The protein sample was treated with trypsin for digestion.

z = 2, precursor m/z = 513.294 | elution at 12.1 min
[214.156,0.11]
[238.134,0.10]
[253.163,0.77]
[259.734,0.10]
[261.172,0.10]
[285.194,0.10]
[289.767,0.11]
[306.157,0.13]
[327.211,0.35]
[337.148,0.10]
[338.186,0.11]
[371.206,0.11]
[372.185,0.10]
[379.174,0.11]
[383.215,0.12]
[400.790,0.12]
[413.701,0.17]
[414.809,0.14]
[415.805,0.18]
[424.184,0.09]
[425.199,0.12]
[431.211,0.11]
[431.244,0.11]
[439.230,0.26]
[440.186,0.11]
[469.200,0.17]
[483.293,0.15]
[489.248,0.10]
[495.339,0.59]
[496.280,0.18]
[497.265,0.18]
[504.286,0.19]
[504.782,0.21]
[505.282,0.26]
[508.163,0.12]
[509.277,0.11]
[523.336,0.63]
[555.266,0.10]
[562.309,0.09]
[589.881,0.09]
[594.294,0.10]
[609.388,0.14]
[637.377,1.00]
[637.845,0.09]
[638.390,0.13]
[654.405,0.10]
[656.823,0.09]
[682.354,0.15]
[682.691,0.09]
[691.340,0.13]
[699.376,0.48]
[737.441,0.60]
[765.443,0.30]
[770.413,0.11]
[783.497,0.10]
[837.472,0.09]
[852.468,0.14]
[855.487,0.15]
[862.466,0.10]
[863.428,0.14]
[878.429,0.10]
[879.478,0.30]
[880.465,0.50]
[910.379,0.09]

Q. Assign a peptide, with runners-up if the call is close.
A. (cam)-LRPVNQNK (confidence 0.85) or other (confidence 0.15)

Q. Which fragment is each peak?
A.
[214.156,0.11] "unknown"
[238.134,0.10] "unknown"
[253.163,0.77] "b(4)-H2O++"
[259.734,0.10] "unknown"
[261.172,0.10] "unknown"
[285.194,0.10] "unknown"
[289.767,0.11] "unknown"
[306.157,0.13] "unknown"
[327.211,0.35] "b(2)"
[337.148,0.10] "unknown"
[338.186,0.11] "unknown"
[371.206,0.11] "y(3)-H2O"
[372.185,0.10] "y(3)-NH3"
[379.174,0.11] "unknown"
[383.215,0.12] "b(6)++"
[400.790,0.12] "unknown"
[413.701,0.17] "unknown"
[414.809,0.14] "unknown"
[415.805,0.18] "unknown"
[424.184,0.09] "unknown"
[425.199,0.12] "unknown"
[431.211,0.11] "unknown"
[431.244,0.11] "b(7)-H2O++"
[439.230,0.26] "int PVNQ"
[440.186,0.11] "unknown"
[469.200,0.17] "unknown"
[483.293,0.15] "unknown"
[489.248,0.10] "unknown"
[495.339,0.59] "a(4)"
[496.280,0.18] "unknown"
[497.265,0.18] "unknown"
[504.286,0.19] "p-H2O++"
[504.782,0.21] "p-NH3++"
[505.282,0.26] "p-NH3++ M+1"
[508.163,0.12] "unknown"
[509.277,0.11] "unknown"
[523.336,0.63] "b(4)"
[555.266,0.10] "unknown"
[562.309,0.09] "unknown"
[589.881,0.09] "unknown"
[594.294,0.10] "unknown"
[609.388,0.14] "unknown"
[637.377,1.00] "b(5)"
[637.845,0.09] "unknown"
[638.390,0.13] "unknown"
[654.405,0.10] "unknown"
[656.823,0.09] "unknown"
[682.354,0.15] "y(6)-NH3"
[682.691,0.09] "unknown"
[691.340,0.13] "unknown"
[699.376,0.48] "y(6)"
[737.441,0.60] "a(6)"
[765.443,0.30] "b(6)"
[770.413,0.11] "unknown"
[783.497,0.10] "unknown"
[837.472,0.09] "unknown"
[852.468,0.14] "unknown"
[855.487,0.15] "y(7)"
[862.466,0.10] "b(7)-NH3"
[863.428,0.14] "unknown"
[878.429,0.10] "unknown"
[879.478,0.30] "b(7)"
[880.465,0.50] "unknown"
[910.379,0.09] "unknown"